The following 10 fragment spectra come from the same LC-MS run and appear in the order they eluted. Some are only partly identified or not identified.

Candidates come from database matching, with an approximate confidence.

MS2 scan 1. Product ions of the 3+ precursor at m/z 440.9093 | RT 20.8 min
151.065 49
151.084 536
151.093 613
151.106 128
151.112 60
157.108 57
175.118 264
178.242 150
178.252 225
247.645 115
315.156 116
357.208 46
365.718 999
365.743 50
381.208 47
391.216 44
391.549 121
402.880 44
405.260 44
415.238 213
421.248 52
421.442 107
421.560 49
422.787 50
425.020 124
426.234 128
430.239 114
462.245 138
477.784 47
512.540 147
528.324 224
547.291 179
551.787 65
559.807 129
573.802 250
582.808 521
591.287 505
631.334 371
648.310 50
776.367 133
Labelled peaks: y1 (175.118) | y6++ (365.718) | y7++ (430.239) | y9++ (547.291) | y10++ (582.808) | b4 (462.245) | b5 (591.287) | b6 (648.310) | b7 (776.367) | b10++ (573.802) | y1-H2O (157.108) | y3-NH3 (415.238) | y4-NH3 (528.324)
Shortlist:
1. RAFSEGQITRR	0.99
Elemental formula: C55H93N21O17; Share of listed intensity explained: 50%; Backbone bonds with an ion: 7 of 10; Protein match: Cell division cycle-associated 7-like protein (CDCA7L, Q96GN5); Precursor neutral mass: 1319.706 Da

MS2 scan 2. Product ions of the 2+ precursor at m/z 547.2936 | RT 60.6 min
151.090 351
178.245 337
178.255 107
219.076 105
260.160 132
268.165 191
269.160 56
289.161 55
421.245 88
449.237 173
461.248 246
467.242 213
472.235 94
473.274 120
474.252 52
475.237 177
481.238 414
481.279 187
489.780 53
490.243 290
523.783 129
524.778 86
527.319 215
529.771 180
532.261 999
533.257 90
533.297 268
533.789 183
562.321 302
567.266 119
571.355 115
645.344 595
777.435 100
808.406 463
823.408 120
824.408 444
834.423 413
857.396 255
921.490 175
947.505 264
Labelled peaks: y2 (289.161) | y3 (475.237) | y4 (532.261) | y5 (645.344) | y6 (808.406) | y7 (921.490) | y7++ (461.248) | b4 (449.237) | b5 (562.321) | b3-H2O (268.165) | a4 (421.245)
Shortlist:
1. ATLYLGWNR	0.99
Elemental formula: C51H76N14O13; Share of listed intensity explained: 39%; Backbone bonds with an ion: 6 of 8; Protein match: Ubiquitin carboxyl-terminal hydrolase 24 (USP24, Q9UPU5); Precursor neutral mass: 1092.573 Da

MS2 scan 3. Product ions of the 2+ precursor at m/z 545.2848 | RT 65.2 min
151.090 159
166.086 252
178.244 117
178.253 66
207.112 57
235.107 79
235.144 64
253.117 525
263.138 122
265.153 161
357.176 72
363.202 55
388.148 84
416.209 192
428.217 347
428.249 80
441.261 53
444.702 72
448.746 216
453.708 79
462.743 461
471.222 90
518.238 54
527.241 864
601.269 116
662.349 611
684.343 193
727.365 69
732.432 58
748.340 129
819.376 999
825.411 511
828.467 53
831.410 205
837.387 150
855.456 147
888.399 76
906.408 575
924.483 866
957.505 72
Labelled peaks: y1 (166.086) | y2 (265.153) | y3 (428.217) | y6 (727.365) | y7 (855.456) | b2 (235.107) | b3 (363.202) | b6 (662.349) | b7 (825.411) | b8 (924.483) | b8++ (462.743) | a2 (207.112) | int(KDAI) (428.249)
Shortlist:
1. AYKDAIYVF	0.99
Elemental formula: C54H76N10O14; Share of listed intensity explained: 40%; Backbone bonds with an ion: 5 of 8; Protein match: Leucine-zipper-like transcriptional regulator 1 (LZTR1, Q8N653); Precursor neutral mass: 1088.555 Da
Likely co-fragmented peptide: EEFGRFASF, charge 2, m/z 545.25; its peaks: y2 (253.117) | y4 (471.222) | y6 (684.343) | y7 (831.410) | b7 (837.387)

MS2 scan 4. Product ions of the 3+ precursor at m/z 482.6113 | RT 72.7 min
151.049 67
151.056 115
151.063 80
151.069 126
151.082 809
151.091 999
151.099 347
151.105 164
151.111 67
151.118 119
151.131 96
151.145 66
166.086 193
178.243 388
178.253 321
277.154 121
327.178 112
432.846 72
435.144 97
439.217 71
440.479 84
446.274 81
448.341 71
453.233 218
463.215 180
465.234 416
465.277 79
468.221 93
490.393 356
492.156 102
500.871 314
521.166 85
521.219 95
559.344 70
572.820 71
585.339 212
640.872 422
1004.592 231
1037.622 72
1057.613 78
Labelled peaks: y1 (166.086) | y9++ (585.339) | b2 (277.154) | b8 (1004.592) | b9++ (559.344) | b10++ (640.872)
Shortlist:
1. IYFKKPLNIYF	0.90
Elemental formula: C75H108N14O15; Share of listed intensity explained: 16%; Backbone bonds with an ion: 4 of 10; Protein match: V-type proton ATPase 116 kDa subunit a 1 (ATP6V0A1, Q93050); Precursor neutral mass: 1444.812 Da

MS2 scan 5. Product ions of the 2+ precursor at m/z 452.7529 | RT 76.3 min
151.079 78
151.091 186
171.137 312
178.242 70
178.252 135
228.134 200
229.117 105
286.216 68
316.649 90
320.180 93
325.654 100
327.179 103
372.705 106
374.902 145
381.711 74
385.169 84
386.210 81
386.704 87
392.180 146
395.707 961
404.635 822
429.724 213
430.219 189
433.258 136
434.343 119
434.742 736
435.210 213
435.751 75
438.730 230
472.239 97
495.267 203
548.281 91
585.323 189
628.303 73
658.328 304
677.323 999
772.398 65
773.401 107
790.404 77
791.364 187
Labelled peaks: y3 (320.180) | b2 (229.117) | b5 (472.239) | b6 (585.323) | b8 (773.401)
Shortlist:
1. VESGVISTL	0.80
2. SPSSILSTL	0.05
3. other	0.15
Precursor neutral mass: 903.491 Da

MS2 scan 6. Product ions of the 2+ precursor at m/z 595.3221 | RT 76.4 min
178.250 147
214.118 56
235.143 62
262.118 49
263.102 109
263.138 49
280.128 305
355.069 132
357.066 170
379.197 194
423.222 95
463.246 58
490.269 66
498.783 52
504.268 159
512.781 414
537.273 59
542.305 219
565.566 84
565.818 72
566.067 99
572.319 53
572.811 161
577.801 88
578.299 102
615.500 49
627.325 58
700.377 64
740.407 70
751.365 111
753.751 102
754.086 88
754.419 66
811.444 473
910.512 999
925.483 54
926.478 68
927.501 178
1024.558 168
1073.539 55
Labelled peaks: y2 (280.128) | y3 (379.197) | y6 (700.377) | y8 (927.501) | b2 (263.138) | b4 (490.269) | b5 (627.325) | b6 (740.407) | b7 (811.444) | b8 (910.512) | b9 (1024.558) | b9++ (512.781) | y2-H2O (262.118) | y2-NH3 (263.102) | y9-NH3 (1073.539) | y9-NH3++ (537.273) | b9-NH3++ (504.268) | a2 (235.143) | int(VN) (214.118)
Shortlist:
1. VYNIHLAVNF	0.99
Elemental formula: C57H84N14O14; Share of listed intensity explained: 63%; Backbone bonds with an ion: 7 of 9; Protein match: Large ribosomal subunit protein uL1 (RPL10A, P62906); Precursor neutral mass: 1188.630 Da

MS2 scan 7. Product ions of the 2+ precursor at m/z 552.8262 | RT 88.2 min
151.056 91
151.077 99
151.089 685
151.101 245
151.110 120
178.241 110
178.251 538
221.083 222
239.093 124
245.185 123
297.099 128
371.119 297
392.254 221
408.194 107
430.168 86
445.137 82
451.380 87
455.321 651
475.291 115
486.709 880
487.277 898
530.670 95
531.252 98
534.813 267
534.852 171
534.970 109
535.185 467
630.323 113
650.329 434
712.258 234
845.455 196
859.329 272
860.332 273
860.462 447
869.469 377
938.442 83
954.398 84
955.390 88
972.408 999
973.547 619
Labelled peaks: y2 (245.185) | y4 (455.321) | b5 (650.329) | b7 (860.462) | b8 (973.547) | b8++ (487.277)
Shortlist:
1. KWFSTPLLL	0.90
Elemental formula: C56H85N11O12; Share of listed intensity explained: 28%; Backbone bonds with an ion: 3 of 8; Protein match: UDP-glucose:glycoprotein glucosyltransferase 1 (UGGT1, Q9NYU2); Precursor neutral mass: 1103.638 Da
Likely co-fragmented peptide: SYADQM[Oxidation]FLL, charge 2, m/z 552.26; its peaks: y3 (392.254) | b6 (712.258) | b7 (859.329) | b8 (972.408)

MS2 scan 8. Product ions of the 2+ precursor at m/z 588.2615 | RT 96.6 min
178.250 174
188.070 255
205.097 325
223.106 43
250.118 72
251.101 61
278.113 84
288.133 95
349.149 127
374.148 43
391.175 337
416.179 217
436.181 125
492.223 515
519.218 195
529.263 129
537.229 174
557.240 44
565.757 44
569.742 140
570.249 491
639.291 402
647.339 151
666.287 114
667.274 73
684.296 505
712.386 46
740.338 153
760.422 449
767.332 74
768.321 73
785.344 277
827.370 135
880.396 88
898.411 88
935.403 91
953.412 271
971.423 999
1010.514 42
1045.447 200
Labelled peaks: y1 (205.097) | y2 (391.175) | y3 (492.223) | y4 (639.291) | y5 (740.338) | y6 (827.370) | y7 (898.411) | b2 (278.113) | b3 (349.149) | b4 (436.181) | b5 (537.229) | b6 (684.296) | b7 (785.344) | b8 (971.423) | y7-H2O (880.396) | b5-H2O (519.218) | b6-H2O (666.287) | b6-NH3 (667.274) | b7-H2O (767.332) | b7-NH3 (768.321) | b8-H2O (953.412) | a2 (250.118) | int(TW) (288.133)
Shortlist:
1. NYASTFTWW	0.99
Elemental formula: C58H70N12O15; Share of listed intensity explained: 67%; Backbone bonds with an ion: 7 of 8; Protein match: Methylsterol monooxygenase 1 (MSMO1, Q15800); Precursor neutral mass: 1174.508 Da

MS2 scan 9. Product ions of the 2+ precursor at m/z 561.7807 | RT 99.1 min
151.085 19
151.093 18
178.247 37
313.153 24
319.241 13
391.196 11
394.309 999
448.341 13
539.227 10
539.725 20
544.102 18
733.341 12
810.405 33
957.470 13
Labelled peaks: y2 (313.153) | b7 (810.405) | b8 (957.470)
Shortlist:
1. VYSTM[Oxidation]LVFF	0.90
Elemental formula: C55H79N9O14S; Share of listed intensity explained: 6%; Backbone bonds with an ion: 2 of 8; Protein match: Integrator complex subunit 10 (INTS10, Q9NVR2); Precursor neutral mass: 1121.547 Da

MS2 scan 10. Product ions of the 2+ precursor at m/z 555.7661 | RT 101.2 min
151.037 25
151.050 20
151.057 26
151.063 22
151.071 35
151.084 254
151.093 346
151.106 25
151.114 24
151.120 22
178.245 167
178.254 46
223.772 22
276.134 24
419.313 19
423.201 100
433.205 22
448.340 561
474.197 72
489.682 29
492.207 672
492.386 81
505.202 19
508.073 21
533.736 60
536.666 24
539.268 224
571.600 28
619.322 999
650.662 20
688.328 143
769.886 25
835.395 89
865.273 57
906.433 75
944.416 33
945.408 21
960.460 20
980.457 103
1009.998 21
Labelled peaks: y2 (276.134) | y3 (423.201) | y5 (619.322) | b5 (492.207) | b7 (688.328) | b8 (835.395) | b9 (906.433) | b5-H2O (474.197)
Shortlist:
1. AESGFPVFAW	0.90
Elemental formula: C55H71N11O14; Share of listed intensity explained: 47%; Backbone bonds with an ion: 4 of 9; Protein match: Adenosylhomocysteinase 3 (AHCYL2, Q96HN2); Precursor neutral mass: 1109.518 Da

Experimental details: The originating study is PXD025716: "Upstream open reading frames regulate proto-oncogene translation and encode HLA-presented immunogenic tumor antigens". The sample was sourced from Homo sapiens. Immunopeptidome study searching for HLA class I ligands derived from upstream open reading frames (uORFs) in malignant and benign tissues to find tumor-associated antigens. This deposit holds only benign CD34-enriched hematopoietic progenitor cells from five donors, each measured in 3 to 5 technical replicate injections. Recorded for this sample: material: CD34-enriched hematopoietic progenitor cells from mobilized blood; clinical group: benign (no hematological malignancy); extract: HLA class I peptides (W6/32 immunoaffinity); method: nano-LC-MS/MS, Orbitrap Fusion Lumos, CID, positive. The workflow contained no protease digestion step. The peptide ions were fragmented by CID.